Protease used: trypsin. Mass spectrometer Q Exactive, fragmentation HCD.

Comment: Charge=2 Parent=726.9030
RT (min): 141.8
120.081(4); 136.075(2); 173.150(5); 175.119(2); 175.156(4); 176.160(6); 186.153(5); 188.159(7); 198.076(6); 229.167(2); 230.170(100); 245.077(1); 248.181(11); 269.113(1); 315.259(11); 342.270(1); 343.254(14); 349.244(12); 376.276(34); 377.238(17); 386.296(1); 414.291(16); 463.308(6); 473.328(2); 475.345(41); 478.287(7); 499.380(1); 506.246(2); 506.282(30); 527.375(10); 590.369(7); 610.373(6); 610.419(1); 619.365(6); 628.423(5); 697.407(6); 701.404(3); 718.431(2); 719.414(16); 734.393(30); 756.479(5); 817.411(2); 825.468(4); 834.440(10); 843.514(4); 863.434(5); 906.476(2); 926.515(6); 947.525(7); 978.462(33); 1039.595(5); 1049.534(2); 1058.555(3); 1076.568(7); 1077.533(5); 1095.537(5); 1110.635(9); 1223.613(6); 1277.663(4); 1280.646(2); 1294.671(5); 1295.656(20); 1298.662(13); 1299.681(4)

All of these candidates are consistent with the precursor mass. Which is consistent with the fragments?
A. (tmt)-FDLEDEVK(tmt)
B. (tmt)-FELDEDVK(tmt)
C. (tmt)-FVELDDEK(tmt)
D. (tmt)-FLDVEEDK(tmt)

(tmt)-FELDEDVK(tmt), candidate B.

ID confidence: 99%
Annotation: tag ion = 230.170, y2 = 475.345, y1 = 376.276, b6 = 978.462, b4 = 734.393, b2 = 506.282, b1 = 377.238, y4 = 719.414, a1 = 349.244, y5 = 834.440, y7 = 1076.568, y6 = 947.525, a2 = 478.287, y3 = 590.369, b3 = 619.365, b7 = 1077.533, b5 = 863.434, F immonium = 120.081, y7-H2O = 1058.555, y4-H2O = 701.404, y5-NH3 = 817.411, a7 = 1049.534, internal DE = 245.077